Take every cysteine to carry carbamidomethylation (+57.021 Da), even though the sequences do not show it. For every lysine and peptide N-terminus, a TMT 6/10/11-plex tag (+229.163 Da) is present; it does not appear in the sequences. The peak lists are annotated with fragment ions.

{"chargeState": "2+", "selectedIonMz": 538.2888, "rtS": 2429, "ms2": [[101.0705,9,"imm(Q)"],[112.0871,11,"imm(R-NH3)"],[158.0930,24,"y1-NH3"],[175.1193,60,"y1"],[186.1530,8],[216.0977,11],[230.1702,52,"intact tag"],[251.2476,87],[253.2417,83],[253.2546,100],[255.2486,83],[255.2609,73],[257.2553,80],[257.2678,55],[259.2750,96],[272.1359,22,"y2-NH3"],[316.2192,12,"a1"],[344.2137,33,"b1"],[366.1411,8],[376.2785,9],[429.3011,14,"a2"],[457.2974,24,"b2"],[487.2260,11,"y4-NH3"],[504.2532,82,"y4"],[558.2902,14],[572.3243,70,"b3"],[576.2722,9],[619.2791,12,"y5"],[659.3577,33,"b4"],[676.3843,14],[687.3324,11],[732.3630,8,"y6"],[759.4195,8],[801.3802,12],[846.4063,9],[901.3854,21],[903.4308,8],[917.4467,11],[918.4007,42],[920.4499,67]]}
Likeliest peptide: NIDSQNR
Assignment confidence: very high, 99%
Modifications: only the fixed ones; Calculated monoisotopic mass: 1074.5621 Da; Error: +0.9 ppm; Explained intensity: 34%; Bonds covered: 5 of 6; Organism: Mytilus galloprovincialis; Measured neutral mass: 1074.563 Da; Residues whose order the peaks leave open: Q5-N6

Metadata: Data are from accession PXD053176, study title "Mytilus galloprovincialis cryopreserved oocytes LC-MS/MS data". The sample is from Mytilus galloprovincialis. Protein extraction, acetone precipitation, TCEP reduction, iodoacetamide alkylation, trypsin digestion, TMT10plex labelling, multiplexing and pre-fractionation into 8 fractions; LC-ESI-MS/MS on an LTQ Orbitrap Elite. Experimental condition: material: oocytes; multiplexed conditions: seawater control, DMSO 1.5 M, ethylene glycol 1.5 M, each cryoprotectant with flash freezing or monitored slow freezing; fraction: 2. The protease here was trypsin. Source instrument: LTQ Orbitrap Elite.